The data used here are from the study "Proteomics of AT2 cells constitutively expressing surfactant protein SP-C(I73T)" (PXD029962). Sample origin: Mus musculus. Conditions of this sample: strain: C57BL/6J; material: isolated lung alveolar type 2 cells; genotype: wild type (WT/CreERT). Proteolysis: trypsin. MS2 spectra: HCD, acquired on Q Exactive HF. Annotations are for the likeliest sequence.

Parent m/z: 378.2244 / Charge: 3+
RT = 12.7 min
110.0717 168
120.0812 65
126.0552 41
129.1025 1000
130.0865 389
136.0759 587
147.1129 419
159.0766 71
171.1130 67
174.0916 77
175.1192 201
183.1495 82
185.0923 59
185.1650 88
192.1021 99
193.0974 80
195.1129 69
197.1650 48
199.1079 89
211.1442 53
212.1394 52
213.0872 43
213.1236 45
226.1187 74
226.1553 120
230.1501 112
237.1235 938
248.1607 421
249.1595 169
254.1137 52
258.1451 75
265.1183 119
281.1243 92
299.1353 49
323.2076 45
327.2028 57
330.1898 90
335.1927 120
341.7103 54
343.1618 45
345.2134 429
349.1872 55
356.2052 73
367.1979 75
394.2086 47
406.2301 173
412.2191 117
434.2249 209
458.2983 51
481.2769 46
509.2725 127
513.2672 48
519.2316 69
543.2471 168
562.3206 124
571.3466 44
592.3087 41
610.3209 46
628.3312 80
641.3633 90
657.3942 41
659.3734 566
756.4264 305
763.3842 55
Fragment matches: 129.1025 (y1-18); 130.0865 (y1-17); 147.1129 (y1); 230.1501 (y2-18); 248.1607 (y2); 335.1927 (y3); 406.2301 (y4); 763.3842 (y7)
First choice: KLKDELASTK [99%]
Precursor error: +1.3 ppm
Organism: Mus musculus